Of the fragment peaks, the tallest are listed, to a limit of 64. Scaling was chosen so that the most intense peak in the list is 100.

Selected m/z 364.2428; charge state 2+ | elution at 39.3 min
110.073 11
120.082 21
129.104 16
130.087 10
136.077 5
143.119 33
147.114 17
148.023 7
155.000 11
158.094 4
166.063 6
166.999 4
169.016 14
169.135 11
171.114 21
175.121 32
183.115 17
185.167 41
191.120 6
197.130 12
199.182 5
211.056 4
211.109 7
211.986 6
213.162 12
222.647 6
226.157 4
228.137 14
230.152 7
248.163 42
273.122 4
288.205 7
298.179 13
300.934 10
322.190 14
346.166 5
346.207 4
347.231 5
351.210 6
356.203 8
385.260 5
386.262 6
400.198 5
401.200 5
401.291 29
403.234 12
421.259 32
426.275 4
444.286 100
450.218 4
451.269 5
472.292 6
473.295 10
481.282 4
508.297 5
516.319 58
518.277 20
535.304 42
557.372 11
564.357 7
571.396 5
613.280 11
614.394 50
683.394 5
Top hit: LGIPVTK (confident, 99%)
PTMs: none
Share of listed intensity explained: 36%
Protein: PTS sugar transporter subunit IIB (KII88_00430, A0AB35FW15)
Organism: Leuconostoc gelidum
Observed mass: 726.471 Da
Assigned peaks:
444.286  y4
614.394  y6
248.163  y2
143.119  a2
171.114  b2
147.114  y1
129.104  y1-H2O
298.179  int PVT
557.372  y5
130.087  y1-NH3
230.152  y2-H2O
222.647  y4^2+
347.231  y3
426.275  y4-H2O

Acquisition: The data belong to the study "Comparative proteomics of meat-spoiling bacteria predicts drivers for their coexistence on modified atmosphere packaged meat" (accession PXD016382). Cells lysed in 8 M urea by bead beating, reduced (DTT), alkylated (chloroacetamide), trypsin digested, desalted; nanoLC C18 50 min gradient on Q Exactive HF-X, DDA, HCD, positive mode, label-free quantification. Sample conditions: material: bacterial cells; medium: meat simulation medium; time: exponential growth phase. Digestion enzyme: trypsin. Instrument: Q Exactive HF-X (fragmentation by HCD).